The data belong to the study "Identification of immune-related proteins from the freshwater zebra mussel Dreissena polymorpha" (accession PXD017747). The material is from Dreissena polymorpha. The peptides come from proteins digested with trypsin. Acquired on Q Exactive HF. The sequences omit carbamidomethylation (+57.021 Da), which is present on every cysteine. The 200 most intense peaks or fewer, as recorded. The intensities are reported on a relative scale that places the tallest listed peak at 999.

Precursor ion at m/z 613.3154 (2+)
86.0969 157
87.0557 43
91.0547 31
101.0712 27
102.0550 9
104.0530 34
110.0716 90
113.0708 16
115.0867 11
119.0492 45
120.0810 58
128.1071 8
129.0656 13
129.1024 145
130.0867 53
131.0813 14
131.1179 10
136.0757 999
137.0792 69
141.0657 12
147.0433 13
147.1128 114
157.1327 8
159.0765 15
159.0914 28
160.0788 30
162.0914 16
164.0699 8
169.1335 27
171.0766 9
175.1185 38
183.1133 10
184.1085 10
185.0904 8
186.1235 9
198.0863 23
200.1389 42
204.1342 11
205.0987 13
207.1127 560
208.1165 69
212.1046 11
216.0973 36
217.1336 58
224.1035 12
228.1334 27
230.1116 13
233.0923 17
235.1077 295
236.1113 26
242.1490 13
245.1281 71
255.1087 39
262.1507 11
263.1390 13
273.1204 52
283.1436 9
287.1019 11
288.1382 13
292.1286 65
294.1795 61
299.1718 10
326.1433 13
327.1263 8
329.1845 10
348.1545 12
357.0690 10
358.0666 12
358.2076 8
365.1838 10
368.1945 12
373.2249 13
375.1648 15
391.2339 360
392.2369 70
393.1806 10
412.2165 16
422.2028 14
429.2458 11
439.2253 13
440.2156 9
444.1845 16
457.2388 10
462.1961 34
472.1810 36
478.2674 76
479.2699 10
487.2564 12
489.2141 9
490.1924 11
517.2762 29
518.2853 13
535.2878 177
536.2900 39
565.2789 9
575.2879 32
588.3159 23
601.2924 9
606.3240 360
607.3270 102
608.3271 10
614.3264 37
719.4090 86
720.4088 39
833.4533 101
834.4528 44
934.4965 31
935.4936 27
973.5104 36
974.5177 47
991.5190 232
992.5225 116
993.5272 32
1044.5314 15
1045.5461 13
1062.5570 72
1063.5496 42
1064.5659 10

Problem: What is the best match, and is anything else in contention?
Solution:
  YAGTNIAGSPFK (prob. 99%)

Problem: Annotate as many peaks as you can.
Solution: 86.0969 L/I immonium, 87.0557 N immonium, 101.0712 internal AG-CO, 120.0810 F immonium, 129.0656 internal AG, 129.1024 y1-H2O, 130.0867 y1-NH3, 131.0813 internal GT-CO, 136.0757 Y immonium, 137.0792 Y immonium M+1, 141.0657 internal GT-H2O, 147.1128 y1, 159.0765 internal GT, 185.0904 internal SP, 198.0863 internal TN-H2O, 200.1389 internal NI-CO, 207.1127 a2, 208.1165 a2 M+1, 212.1046 internal AGT-H2O, 216.0973 internal TN, 217.1336 internal PF-CO, 228.1334 internal NI, 230.1116 internal AGT, 235.1077 b2, 236.1113 b2 M+1, 242.1490 internal IAG, 245.1281 internal PF, 255.1087 internal GTN-H2O, 273.1204 internal GTN, 292.1286 b3, 294.1795 y2, 299.1718 internal NIA, 329.1845 internal TNI, 365.1838 a4, 373.2249 y3-H2O, 375.1648 b4-H2O, 391.2339 y3, 392.2369 y3 M+1, 393.1806 b4, 478.2674 y4, 479.2699 y4 M+1, 487.2564 y10-H2O 2+, 489.2141 b5-H2O, 490.1924 b5-NH3, 517.2762 y5-H2O, 535.2878 y5, 536.2900 y5 M+1, 588.3159 y6-H2O, 606.3240 y6, 607.3270 y6 M+1, 608.3271 y6 M+2, 719.4090 y7, 720.4088 y7 M+1, 833.4533 y8, 834.4528 y8 M+1, 934.4965 y9, 935.4936 y9 M+1, 973.5104 y10-H2O, 991.5190 y10, 992.5225 y10 M+1, 993.5272 y10 M+2, 1062.5570 y11